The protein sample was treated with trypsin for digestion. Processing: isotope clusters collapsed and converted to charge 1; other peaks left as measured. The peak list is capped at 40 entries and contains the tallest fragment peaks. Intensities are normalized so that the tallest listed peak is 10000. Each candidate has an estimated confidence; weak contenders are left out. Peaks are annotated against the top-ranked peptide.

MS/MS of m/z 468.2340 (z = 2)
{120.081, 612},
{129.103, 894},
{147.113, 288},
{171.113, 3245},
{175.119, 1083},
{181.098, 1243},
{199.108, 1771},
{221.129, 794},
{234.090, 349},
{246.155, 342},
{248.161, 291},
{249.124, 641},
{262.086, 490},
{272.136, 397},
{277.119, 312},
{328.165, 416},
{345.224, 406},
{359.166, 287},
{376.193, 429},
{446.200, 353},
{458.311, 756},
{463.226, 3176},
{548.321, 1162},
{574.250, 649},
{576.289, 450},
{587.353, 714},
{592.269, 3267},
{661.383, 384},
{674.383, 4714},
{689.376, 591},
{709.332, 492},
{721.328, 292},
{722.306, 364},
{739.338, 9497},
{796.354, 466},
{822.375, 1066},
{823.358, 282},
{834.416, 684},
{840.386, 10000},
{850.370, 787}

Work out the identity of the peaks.
175.119 [y1+] | 246.155 [y2+] | 345.224 [y3+] | 458.311 [y4+] | 587.353 [y5+] | 674.383 [y6+] | 834.416 [y7+] | 262.086 [b2+] | 234.090 [a2+]

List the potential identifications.
TC[Carbamidomethyl]SELVAR - secure

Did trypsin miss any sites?
No.

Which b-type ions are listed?
b2.

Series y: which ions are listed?
y1, y2, y3, y4, y5, y6 and y7.

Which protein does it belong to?
SFRICE_000616 (SFRICE_000616, A0A2H1V134, Spodoptera frugiperda), residues 157 to 164; it is shared, with other genes numbering 2.